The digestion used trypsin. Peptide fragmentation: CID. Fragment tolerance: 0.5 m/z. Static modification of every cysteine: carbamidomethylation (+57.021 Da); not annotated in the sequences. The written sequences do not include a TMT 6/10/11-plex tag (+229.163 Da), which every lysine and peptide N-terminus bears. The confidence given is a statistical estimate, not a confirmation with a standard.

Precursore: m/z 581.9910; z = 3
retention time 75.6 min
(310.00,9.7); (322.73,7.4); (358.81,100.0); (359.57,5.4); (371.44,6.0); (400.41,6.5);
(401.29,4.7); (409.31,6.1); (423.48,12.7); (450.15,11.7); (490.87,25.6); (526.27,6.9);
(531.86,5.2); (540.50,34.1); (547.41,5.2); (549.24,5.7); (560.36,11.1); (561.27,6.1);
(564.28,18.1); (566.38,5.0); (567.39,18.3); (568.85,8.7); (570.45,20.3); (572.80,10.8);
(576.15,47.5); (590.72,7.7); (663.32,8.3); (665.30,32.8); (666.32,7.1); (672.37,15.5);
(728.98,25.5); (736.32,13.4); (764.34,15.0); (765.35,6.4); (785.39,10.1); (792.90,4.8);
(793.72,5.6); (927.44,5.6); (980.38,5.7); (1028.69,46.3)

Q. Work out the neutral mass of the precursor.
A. The neutral mass is 1742.951 Da, from (m/z − 1.00728) × 3.

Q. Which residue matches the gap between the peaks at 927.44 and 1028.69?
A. That is a gap of 101.25, so it matches threonine (T) (residue mass 101.05).

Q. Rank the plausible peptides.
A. {"RGASDTYVTYLIR": "99%"}

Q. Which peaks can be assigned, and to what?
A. b5++ at 358.81, b6++ at 409.31, b7++ at 490.87, b8++ at 540.50, y4-NH3 at 547.41, y4 at 564.28, y9++ at 572.80, p-H2O+++ at 576.15, b9++ at 590.72, b10-H2O++ at 663.32, y5 at 665.30, y5 iso1 at 666.32, b10++ at 672.37, b11++ at 728.98, y6 at 764.34, y6 iso1 at 765.35, b12++ at 785.39, y7 at 927.44, b7 at 980.38, y8 at 1028.69

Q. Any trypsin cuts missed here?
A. Yes; the enzyme missed 1, after R1.

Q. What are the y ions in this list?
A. y4, y5, y6, y7, y8 and y9.

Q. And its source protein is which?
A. Receptor-type tyrosine-protein phosphatase eta (Ptprj, Q64455), residues 777 to 789.

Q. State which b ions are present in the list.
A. b5, b6, b7, b8, b9, b10, b11 and b12.